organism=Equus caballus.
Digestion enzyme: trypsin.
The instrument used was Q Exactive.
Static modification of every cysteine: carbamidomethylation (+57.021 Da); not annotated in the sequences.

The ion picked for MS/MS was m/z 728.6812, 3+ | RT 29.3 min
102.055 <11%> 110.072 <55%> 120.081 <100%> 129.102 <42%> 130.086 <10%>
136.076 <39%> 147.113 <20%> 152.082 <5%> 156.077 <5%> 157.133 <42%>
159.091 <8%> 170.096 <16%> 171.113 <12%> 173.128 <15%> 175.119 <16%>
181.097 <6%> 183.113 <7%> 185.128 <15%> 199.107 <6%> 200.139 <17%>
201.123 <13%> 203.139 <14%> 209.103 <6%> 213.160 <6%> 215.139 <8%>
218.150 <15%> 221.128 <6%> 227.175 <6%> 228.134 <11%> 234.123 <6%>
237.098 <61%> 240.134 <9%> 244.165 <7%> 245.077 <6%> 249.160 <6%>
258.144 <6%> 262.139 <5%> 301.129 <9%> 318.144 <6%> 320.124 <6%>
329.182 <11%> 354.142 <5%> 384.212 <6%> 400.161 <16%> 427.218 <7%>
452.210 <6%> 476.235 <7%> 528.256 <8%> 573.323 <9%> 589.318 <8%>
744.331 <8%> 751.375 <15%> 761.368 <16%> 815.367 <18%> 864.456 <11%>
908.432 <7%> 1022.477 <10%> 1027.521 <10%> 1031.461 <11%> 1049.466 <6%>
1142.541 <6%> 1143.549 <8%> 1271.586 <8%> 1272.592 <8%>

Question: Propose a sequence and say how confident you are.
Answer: NLYHSEAFSINFGDIEEAK
Confidence: very high, 99%

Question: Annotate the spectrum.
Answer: 147.113 y1 +K | 218.150 y2 +A | 476.235 y4 +EE | 589.318 y5 +I | 761.368 y7 +GD | 908.432 y8 +F | 1022.477 y9 +N | 228.134 b2 +NL | 528.256 b4 +YH | 744.331 b6 +SE | 815.367 b7 +A | 1049.466 b9 +FS | 129.102 y1-H2O | 130.086 y1-NH3 | 201.123 y2-NH3 | 329.182 y3-H2O | 1031.461 b9-H2O | 200.139 a2 | 301.129 int YH | 320.124 int FGD | 354.142 int HSE | 102.055 E immonium | 110.072 H immonium | 120.081 F immonium | 136.076 Y immonium

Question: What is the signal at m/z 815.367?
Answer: m/z 815.367 is due to b7, that is, the first 7 residues (NLYHSEA), charge 1+.

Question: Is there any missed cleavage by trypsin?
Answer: Zero.